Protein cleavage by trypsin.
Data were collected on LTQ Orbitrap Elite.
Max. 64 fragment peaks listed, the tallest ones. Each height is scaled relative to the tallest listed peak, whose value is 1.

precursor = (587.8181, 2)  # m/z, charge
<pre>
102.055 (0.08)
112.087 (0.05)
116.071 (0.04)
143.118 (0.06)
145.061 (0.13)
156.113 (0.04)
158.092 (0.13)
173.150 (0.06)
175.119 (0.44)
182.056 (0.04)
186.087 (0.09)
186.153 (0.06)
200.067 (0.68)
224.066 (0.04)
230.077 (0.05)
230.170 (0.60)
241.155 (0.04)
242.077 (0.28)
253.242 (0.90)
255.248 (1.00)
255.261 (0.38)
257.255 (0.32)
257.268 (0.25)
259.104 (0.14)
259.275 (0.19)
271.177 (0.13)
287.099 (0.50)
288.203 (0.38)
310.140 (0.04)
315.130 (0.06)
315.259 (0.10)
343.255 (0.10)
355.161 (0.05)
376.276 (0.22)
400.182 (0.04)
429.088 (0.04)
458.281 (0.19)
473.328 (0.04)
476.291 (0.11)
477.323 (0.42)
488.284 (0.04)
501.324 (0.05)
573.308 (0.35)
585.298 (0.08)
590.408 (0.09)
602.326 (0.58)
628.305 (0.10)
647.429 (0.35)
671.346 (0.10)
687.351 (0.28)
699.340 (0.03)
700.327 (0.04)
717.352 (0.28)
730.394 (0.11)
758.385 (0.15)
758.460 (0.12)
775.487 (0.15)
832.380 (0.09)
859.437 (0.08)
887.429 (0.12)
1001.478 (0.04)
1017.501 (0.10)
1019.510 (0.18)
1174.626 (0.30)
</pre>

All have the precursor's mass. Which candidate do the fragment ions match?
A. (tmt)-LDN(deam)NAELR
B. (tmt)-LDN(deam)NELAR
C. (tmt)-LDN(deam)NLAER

A, i.e. (tmt)-LDN(deam)NAELR.

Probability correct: 0.99
Annotation:
| m/z | ion |
|---|---|
| 102.055 | imm(E) |
| 112.087 | imm(R-17) |
| 158.092 | y1-17 |
| 175.119 | y1 |
| 230.170 | whole tag |
| 271.177 | y2-17 |
| 288.203 | y2 |
| 315.130 | internal-NAE |
| 315.259 | a1 |
| 343.255 | b1 |
| 458.281 | b2 |
| 488.284 | y4 |
| 573.308 | b3 |
| 585.298 | y5-17 |
| 602.326 | y5 |
| 687.351 | b4 |
| 699.340 | y6-18 |
| 700.327 | y6-17 |
| 717.352 | y6 |
| 730.394 | a5 |
| 758.385 | b5 |
| 832.380 | y7 |
| 859.437 | a6 |
| 887.429 | b6 |
| 1174.626 | parent |